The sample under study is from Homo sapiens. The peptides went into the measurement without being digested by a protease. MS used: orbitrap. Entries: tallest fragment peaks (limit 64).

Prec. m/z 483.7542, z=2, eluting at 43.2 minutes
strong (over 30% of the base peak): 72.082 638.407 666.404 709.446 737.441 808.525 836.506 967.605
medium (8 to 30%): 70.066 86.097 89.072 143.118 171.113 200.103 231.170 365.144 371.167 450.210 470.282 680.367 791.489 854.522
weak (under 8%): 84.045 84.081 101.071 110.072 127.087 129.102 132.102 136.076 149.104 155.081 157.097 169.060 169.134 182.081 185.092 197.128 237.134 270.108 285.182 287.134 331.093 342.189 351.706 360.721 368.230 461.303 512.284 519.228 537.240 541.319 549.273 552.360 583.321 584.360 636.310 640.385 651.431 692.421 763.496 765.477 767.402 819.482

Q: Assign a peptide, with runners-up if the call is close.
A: AQSPAGSHVL [secure]

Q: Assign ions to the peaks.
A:
132.10	y(1)
231.17	y(2)
368.23	y(3)
512.28	y(5)
583.32	y(6)
680.37	y(7)
767.40	y(8)
200.10	b(2)
287.13	b(3)
270.11	b(3)-NH3
450.21	int(PAGSH)
70.07	immonium P
72.08	immonium V
84.05	immonium Q-NH3
86.10	immonium L/I
101.07	immonium Q
110.07	immonium H

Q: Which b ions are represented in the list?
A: b2 and b3.

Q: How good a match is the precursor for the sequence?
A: The calculated m/z is 483.7538, so the error is +0.8 ppm.

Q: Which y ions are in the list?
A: y1, y2, y3, y5, y6, y7 and y8.

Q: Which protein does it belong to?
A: Nucleolar protein 9 (NOP9, Q86U38), residues 518 to 527.